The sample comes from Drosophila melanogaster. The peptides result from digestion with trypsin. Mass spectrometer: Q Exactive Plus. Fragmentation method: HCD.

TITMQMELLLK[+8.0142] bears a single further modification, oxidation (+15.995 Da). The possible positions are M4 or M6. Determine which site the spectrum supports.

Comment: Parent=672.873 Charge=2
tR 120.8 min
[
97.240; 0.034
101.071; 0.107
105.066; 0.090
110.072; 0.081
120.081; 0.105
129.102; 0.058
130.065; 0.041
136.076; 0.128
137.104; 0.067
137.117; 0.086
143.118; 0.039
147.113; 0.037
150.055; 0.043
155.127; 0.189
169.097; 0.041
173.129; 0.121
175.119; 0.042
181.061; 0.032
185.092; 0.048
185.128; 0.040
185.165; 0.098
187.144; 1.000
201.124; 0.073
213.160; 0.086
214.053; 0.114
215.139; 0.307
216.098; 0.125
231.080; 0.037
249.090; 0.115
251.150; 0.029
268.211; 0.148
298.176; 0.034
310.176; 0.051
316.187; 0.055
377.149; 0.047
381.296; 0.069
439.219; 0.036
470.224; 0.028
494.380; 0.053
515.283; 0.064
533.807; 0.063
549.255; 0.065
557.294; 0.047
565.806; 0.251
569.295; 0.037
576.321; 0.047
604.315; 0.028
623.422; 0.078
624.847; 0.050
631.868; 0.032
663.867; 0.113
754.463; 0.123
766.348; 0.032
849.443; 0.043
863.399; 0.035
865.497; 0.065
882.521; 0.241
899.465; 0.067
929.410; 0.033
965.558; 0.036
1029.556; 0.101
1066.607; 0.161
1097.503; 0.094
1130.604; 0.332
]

Site assignment: M4 (TITM[+15.9949]QMELLLK[+8.0142]). Ion(s) y6 at 754.463 and y7 at 882.521: match for M4, no match for M6.

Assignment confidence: firm, 99%
Fragment matches: 187.14: a2, 1130.60: y9, 215.14: b2, 565.81: y9 2+, 882.52: y7, 155.13: y1, 1066.61: y9-CH4SO, 268.21: y2, 754.46: y6, 249.09: internal-TM[+15.9949], 663.87: p-H2O 2+, 101.07: imm. Q, 1029.56: y8, 137.12: y1-H2O, 623.42: y5, 381.30: y3, 865.50: y7-NH3, 515.28: y8 2+, 533.81: y9-CH4SO 2+, 316.19: b3, 494.38: y4, 377.15: internal-TM[+15.9949]Q, 557.29: y9-NH3 2+, 231.08: internal-TM[+15.9949]-H2O, 965.56: y8-CH4SO, 298.18: b3-H2O